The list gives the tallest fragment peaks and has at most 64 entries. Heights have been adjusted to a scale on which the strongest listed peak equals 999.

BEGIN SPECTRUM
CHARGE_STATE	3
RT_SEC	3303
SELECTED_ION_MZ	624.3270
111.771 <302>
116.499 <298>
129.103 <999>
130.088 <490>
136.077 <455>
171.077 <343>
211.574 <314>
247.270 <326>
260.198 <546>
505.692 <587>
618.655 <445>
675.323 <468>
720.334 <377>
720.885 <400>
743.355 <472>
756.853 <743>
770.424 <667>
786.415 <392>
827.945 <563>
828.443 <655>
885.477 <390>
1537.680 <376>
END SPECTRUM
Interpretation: TDDVANLQDLLIYVLK plus a potassium ion in place of a proton (+37.956 Da), site not determined - 0.40
Observed mass: 1869.959 Da
Peak assignments:
129.103  y1-H2O
130.088  y1-NH3
136.077  Y immonium
260.198  y2
618.655  precursor-NH3 3+
720.885  y12 2+
770.424  y13 2+
827.945  y14 2+
828.443  y14 2+ M+1

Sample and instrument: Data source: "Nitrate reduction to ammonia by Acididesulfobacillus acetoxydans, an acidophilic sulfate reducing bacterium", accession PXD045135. Taxonomy: Acididesulfobacillus acetoxydans. Sample conditions: strain: DSM 29876; material: cells; medium: anoxic basal medium with glycerol and yeast extract; time: mid-exponential phase; treatment: nitrate as electron acceptor (20 mM nitrate). The sample was digested using trypsin. The instrument was Orbitrap Exploris 480, and the fragmentation method was HCD.